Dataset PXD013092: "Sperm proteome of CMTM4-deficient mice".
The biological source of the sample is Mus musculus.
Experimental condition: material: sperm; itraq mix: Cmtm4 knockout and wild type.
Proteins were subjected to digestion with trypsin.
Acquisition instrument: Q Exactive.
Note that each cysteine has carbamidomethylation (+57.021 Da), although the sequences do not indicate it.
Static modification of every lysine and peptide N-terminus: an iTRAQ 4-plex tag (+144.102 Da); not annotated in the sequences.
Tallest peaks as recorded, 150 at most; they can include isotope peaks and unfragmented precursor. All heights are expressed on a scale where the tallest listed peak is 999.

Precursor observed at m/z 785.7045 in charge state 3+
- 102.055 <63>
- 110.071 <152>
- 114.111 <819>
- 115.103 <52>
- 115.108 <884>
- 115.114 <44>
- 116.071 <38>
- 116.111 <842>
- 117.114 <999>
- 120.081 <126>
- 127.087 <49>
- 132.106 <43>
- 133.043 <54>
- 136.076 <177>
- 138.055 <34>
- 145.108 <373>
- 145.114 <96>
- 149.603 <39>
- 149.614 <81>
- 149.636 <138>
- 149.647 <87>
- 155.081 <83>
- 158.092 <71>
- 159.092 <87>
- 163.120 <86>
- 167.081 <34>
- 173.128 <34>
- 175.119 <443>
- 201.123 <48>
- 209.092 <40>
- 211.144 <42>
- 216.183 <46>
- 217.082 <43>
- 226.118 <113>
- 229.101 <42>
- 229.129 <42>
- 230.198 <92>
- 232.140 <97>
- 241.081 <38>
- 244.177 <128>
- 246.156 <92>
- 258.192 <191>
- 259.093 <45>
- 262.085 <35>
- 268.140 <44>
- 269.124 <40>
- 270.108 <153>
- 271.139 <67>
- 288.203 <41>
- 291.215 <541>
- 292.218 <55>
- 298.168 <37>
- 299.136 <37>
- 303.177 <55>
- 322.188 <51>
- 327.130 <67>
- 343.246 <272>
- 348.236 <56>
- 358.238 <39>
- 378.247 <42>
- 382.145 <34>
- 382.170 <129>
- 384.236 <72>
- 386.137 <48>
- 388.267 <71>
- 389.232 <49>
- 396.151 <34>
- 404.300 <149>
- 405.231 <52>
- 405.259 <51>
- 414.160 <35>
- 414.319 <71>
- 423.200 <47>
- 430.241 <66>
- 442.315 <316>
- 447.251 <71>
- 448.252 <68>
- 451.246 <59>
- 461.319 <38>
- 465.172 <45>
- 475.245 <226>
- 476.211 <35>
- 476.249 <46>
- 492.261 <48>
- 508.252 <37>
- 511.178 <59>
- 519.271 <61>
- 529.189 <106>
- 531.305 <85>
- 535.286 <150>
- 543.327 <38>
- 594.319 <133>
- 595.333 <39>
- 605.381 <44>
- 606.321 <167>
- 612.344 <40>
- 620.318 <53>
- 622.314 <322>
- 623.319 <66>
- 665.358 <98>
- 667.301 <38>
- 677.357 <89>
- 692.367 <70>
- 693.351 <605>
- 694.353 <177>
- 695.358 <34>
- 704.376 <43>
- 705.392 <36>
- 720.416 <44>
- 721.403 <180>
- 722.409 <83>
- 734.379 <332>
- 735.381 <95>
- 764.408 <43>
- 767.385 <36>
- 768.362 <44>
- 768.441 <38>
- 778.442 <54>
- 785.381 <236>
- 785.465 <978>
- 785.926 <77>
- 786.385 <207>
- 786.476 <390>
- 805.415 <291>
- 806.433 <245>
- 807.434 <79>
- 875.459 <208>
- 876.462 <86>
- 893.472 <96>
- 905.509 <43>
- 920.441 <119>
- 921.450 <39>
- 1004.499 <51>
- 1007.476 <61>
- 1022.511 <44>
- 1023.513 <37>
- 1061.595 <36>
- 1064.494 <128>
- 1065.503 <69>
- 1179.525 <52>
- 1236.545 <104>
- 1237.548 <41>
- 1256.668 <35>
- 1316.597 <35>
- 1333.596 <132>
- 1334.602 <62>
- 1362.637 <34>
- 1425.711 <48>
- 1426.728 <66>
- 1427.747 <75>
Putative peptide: IGCFALSEPGN(+0.98)GSDAGAASTTAR
Conf.: 99%
Modifications: deamidation on N11
Elemental formula: C94[13C]3H155N28[15N]O37S
Monoisotopic mass: 2354.0930 Da
Mass error: -0.6 ppm
Matched intensity: 58%
Bonds covered: 19 of 22
Protein's organism: Mus musculus
Precursor neutral mass: 2354.092 Da
Stretches of unproven order: G2-C3, S19-T21
Marked peaks:
102.055: imm E
114.111: reporter
115.103: reporter
115.108: reporter
115.114: reporter
116.111: reporter
117.114: reporter
120.081: imm F
127.087: PG-28 internal
133.043: imm C(cam)
145.108: cleaved tag
155.081: PG internal
158.092: y1-17
173.128: LS-28 internal
175.119: y1
201.123: LS internal
217.082: SE internal
229.129: y2-17
230.198: a1
246.156: y2
258.192: b1
270.108: PGN(+0.98) internal
271.139: AGAA internal
327.130: PGN(+0.98)G internal
414.160: PGN(+0.98)GS internal
430.241: y4-18
447.251: a3
475.245: b3
476.249: b3+i
529.189: PGN(+0.98)GSD internal
535.286: y5
594.319: a4
606.321: y6
622.314: b4
623.319: b4+i
665.358: a5
667.301: y15(2+)
677.357: y7
693.351: b5
694.353: b5+i
695.358: b5+2i
734.379: y8
735.381: y8+i
778.442: a6
805.415: y9
806.433: b6
807.434: b6+i
875.459: b7-18
876.462: b7-18+i
893.472: b7
920.441: y10
921.450: y10+i
1004.499: b8-18
1007.476: y11
1022.511: b8
1023.513: b8+i
1064.494: y12
1065.503: y12+i
1179.525: y13
1236.545: y14
1237.548: y14+i
1333.596: y15
1334.602: y15+i